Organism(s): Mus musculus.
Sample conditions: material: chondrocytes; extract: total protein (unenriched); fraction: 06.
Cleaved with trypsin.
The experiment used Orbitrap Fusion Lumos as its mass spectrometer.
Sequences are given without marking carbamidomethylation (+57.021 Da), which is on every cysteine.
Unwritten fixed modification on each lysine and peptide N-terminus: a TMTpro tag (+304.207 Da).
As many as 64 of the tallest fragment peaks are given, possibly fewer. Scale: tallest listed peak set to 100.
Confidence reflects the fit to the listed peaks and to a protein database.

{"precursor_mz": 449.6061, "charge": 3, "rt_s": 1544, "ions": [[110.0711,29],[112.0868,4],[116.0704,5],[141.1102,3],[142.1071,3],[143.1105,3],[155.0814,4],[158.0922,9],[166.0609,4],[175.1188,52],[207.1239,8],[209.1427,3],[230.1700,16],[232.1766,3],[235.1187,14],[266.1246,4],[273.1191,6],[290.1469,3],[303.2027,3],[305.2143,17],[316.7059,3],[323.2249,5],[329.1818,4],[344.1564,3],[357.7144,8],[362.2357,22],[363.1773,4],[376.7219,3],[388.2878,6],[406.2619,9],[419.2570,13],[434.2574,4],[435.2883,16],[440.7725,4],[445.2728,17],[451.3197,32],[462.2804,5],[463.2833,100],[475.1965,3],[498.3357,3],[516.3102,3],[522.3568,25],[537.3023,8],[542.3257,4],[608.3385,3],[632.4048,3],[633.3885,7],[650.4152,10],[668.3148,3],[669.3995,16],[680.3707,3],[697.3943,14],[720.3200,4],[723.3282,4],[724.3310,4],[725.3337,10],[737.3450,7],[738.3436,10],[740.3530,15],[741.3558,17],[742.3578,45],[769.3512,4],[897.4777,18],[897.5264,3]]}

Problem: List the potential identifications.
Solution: GTPHQAK (confidence 0.99)

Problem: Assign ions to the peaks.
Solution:
110.0711,imm H
207.1239,internal PH-28
235.1187,internal PH
266.1246,internal HQ
305.2143,cleaved tag
362.2357,b1
363.1773,internal PHQ
434.2574,y5-17(2+)
435.2883,a2
445.2728,b2-18
451.3197,y1
463.2833,b2
522.3568,y2
542.3257,b3-18
632.4048,y3-18
633.3885,y3-17
650.4152,y3
669.3995,a4
697.3943,b4